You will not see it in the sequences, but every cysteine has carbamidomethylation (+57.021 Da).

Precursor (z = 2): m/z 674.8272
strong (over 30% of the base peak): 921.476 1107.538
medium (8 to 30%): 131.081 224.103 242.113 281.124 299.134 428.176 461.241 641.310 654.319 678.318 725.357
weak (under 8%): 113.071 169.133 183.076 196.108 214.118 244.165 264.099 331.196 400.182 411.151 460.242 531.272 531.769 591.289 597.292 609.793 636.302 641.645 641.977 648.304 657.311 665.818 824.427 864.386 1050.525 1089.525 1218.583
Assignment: [+42.0106]-AQGEPVAGHESPK
Certainty: 99%
Other possibilities: none
Modifications: acetylation on the N-terminus; Calculated monoisotopic mass: 1347.6419 Da; Error: -1.5 ppm; Share of listed intensity explained: 77%; Source protein: Protein transport protein Sec31A (SEC31A, O94979); Location: 789-801; Neutral mass: 1347.640 Da
Peaks accounted for:
214.118 a2
224.103 b2-H2O
242.113 b2
244.165 y2
281.124 b3-H2O
299.134 b3
331.196 y3
400.182 a4
411.151 b4-NH3
428.176 b4
460.242 y4
461.241 y9++
591.289 int PVAGHE
597.292 y5
609.793 y12-NH3++
636.302 y6-H2O
654.319 y6
665.818 p-H2O++
725.357 y7
824.427 y8
921.476 y9
1050.525 y10
1089.525 y11-H2O
1107.538 y11

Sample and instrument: Source species: Homo sapiens. Cleaved with trypsin. The technique used to fragment the peptides was HCD.